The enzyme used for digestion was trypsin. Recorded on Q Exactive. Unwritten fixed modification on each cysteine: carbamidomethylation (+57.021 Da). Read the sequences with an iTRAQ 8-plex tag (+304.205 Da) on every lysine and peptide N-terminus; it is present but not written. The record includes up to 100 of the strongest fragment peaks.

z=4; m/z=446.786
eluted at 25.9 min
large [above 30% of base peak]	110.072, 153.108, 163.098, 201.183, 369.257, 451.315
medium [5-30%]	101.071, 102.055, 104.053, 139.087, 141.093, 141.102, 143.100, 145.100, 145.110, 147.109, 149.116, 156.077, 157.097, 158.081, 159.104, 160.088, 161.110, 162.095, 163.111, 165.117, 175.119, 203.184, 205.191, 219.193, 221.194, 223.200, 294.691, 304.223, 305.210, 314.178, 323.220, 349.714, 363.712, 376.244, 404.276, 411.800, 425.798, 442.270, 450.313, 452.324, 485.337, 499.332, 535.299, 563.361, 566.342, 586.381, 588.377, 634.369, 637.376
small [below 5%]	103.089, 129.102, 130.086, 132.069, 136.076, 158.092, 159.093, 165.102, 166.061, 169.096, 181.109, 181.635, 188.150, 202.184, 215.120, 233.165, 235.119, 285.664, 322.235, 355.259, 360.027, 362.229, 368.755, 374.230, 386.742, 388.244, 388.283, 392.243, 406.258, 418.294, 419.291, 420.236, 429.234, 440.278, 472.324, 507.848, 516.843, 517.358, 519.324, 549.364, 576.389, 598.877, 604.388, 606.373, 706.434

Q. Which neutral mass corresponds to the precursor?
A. The value is 1783.115 Da, the product of (m/z − 1.00728) and 4.

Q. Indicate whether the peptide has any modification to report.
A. No, nothing to report.

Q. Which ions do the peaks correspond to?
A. y(1) = 451.315, y(2) = 588.377, y(2)++ = 294.691, b(1)++ = 369.257, b(2)++ = 425.798, b(3)++ = 499.332, b(4)++ = 563.361, b(5)++ = 598.877, imm Q = 101.071, imm H = 110.072, whole tag = 305.210

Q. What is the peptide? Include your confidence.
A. KIFQAHK
How sure: very strong, 98%

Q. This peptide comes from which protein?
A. Talin-1 (TLN1, Q9Y490), residues 278 to 284.

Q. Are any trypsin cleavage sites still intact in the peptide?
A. Cleavage was missed after K1, for a total of 1.